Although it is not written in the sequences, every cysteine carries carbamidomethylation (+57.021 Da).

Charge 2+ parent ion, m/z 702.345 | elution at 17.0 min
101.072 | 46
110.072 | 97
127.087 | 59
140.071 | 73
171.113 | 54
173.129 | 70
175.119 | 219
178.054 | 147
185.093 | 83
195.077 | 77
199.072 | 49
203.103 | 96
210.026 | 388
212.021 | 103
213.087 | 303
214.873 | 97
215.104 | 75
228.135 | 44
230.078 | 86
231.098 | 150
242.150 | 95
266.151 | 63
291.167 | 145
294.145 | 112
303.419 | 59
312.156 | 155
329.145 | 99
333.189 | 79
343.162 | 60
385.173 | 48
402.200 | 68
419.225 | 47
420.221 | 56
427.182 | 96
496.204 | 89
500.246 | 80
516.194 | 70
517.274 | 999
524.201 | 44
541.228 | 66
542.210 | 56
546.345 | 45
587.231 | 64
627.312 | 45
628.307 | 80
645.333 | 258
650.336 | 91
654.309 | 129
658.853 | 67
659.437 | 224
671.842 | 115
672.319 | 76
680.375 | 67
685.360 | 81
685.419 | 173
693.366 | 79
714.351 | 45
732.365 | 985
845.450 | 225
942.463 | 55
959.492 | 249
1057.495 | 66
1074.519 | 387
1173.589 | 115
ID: ETVDNLSQPSGTR
Conf.: 99%
PTMs: none
Formula: C56H94N18O24
Cleavages seen: 10 of 12
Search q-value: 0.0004
Source protein: Putative TonB-dependent receptor plug (NITINOP_1868, A0A0S4KUI0)
Protein positions: 408-420
Protein's organism: Candidatus Nitrospira
Precursor neutral mass: 1402.675 Da
Stretches of unproven order: E1-T2, G11-T12
Fragment ions:
101.072 | 46 (imm(Q))
110.072 | 97 (n/a)
127.087 | 59 (n/a)
140.071 | 73 (n/a)
171.113 | 54 (n/a)
173.129 | 70 (n/a)
175.119 | 219 (y(1))
178.054 | 147 (n/a)
185.093 | 83 (int(PS))
195.077 | 77 (n/a)
199.072 | 49 (n/a)
203.103 | 96 (a(2))
210.026 | 388 (n/a)
212.021 | 103 (n/a)
213.087 | 303 (b(2)-18)
214.873 | 97 (n/a)
215.104 | 75 (int(VD))
228.135 | 44 (int(NL))
230.078 | 86 (int(DN))
231.098 | 150 (b(2))
242.150 | 95 (n/a)
266.151 | 63 (n/a)
291.167 | 145 (n/a)
294.145 | 112 (n/a)
303.419 | 59 (n/a)
312.156 | 155 (b(3)-18)
329.145 | 99 (int(VDN))
333.189 | 79 (y(3))
343.162 | 60 (int(DNL))
385.173 | 48 (n/a)
402.200 | 68 (n/a)
419.225 | 47 (n/a)
420.221 | 56 (y(4))
427.182 | 96 (b(4)-18)
496.204 | 89 (n/a)
500.246 | 80 (y(5)-17)
516.194 | 70 (n/a)
517.274 | 999 (y(5))
524.201 | 44 (n/a)
541.228 | 66 (b(5)-18)
542.210 | 56 (b(5)-17)
546.345 | 45 (n/a)
587.231 | 64 (n/a)
627.312 | 45 (n/a)
628.307 | 80 (y(6)-17)
645.333 | 258 (y(6))
650.336 | 91 (n/a)
654.309 | 129 (b(6)-18)
658.853 | 67 (n/a)
659.437 | 224 (n/a)
671.842 | 115 (n/a)
672.319 | 76 (b(6))
680.375 | 67 (n/a)
685.360 | 81 (n/a)
685.419 | 173 (n/a)
693.366 | 79 (n/a)
714.351 | 45 (y(7)-18)
732.365 | 985 (y(7))
845.450 | 225 (y(8))
942.463 | 55 (y(9)-17)
959.492 | 249 (y(9))
1057.495 | 66 (y(10)-17)
1074.519 | 387 (y(10))
1173.589 | 115 (y(11))

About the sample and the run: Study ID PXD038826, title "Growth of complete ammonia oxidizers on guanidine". The origin of the sample is Candidatus Nitrospira inopinata. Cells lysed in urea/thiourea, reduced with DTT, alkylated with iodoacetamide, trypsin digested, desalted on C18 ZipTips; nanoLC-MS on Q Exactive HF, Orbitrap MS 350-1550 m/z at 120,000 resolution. Digestion was done with trypsin. The spectra come from Q Exactive HF, and fragmentation was by HCD.